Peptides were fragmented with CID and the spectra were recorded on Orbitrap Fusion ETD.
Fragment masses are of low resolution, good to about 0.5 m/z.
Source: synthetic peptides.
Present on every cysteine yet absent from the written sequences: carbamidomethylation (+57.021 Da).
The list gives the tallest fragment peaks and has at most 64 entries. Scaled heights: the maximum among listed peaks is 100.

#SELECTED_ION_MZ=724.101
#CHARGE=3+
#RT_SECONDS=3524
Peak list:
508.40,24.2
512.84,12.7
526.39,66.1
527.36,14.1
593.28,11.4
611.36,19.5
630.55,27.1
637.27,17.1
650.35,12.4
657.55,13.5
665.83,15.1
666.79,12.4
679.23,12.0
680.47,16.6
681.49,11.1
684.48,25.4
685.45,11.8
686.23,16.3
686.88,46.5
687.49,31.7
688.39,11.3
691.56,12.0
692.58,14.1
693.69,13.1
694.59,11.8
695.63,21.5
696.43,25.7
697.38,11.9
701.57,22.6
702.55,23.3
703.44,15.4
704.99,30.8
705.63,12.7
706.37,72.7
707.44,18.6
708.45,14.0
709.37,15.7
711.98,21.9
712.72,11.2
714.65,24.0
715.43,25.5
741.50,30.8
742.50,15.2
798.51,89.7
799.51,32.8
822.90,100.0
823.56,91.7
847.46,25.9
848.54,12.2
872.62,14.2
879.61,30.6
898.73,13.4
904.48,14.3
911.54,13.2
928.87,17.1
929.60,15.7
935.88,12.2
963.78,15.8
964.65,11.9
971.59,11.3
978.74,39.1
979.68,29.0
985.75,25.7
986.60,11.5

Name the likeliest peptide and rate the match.
LTVLVPPDDPVILGGPVISLR
Assignment confidence: 99%
Next best: none

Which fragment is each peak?
684.48: y6
741.50: y7
798.51: y8
911.54: y9
512.84: y10^2
822.90: y16^2
872.62: y17^2
978.74: y19^2
526.39: b5
630.55: b12^2
686.88: b13^2
715.43: b14^2
898.73: b18^2
508.40: b5-H2O
527.36: b5+i
685.45: y6+i
742.50: y7+i
799.51: y8+i

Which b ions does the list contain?
b5, b12, b13, b14 and b18.